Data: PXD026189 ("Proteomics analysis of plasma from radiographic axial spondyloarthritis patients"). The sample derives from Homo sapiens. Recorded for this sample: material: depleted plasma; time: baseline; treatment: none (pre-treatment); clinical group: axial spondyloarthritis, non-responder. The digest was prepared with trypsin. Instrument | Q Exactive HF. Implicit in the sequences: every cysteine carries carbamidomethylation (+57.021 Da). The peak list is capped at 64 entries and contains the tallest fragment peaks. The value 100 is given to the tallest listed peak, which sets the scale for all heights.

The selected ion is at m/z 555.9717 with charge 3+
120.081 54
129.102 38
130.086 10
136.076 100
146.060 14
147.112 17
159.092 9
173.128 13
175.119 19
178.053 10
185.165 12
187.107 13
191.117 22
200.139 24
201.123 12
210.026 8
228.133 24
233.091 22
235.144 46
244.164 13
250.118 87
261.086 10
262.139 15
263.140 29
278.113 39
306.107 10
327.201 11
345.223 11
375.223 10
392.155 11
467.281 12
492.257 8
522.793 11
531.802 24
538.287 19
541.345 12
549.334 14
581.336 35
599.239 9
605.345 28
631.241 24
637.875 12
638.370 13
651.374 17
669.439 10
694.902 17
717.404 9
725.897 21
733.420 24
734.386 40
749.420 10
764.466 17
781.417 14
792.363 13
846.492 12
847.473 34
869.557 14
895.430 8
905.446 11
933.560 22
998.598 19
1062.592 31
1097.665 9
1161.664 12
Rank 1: NYNLVESLKLM(ox)GIR
Confidence: 99%
PTMs: oxidation on M11
Molecular formula: C73H124N20O22S
Calculated mass: 1664.8920 Da
Intensity explained: 44%
Backbone bonds with an ion: 9 of 13
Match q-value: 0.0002
Precursor neutral mass: 1664.893 Da
Peak identities:
120.081 54 none
129.102 38 none
130.086 10 none
136.076 100 imm(Y)
146.060 14 none
147.112 17 none
159.092 9 none
173.128 13 none
175.119 19 y(1)
178.053 10 none
185.165 12 none
187.107 13 none
191.117 22 none
200.139 24 none
201.123 12 none
210.026 8 none
228.133 24 none
233.091 22 none
235.144 46 none
244.164 13 none
250.118 87 a(2)
261.086 10 b(2)-NH3
262.139 15 none
263.140 29 none
278.113 39 b(2)
306.107 10 none
327.201 11 internal NLV
345.223 11 y(3)
375.223 10 none
392.155 11 b(3)
467.281 12 y(8)^2+
492.257 8 y(4)
522.793 11 y(9)-H2O^2+
531.802 24 y(9)^2+
538.287 19 none
541.345 12 y(5)-CH4SO
549.334 14 y(10)-CH4SO^2+
581.336 35 y(10)^2+
599.239 9 none
605.345 28 y(5)
631.241 24 none
637.875 12 y(11)^2+
638.370 13 none
651.374 17 none
669.439 10 y(6)-CH4SO
694.902 17 y(12)^2+
717.404 9 none
725.897 21 none
733.420 24 none
734.386 40 none
749.420 10 none
764.466 17 none
781.417 14 none
792.363 13 none
846.492 12 none
847.473 34 none
869.557 14 y(8)-CH4SO
895.430 8 none
905.446 11 none
933.560 22 y(8)
998.598 19 y(9)-CH4SO
1062.592 31 y(9)
1097.665 9 y(10)-CH4SO
1161.664 12 y(10)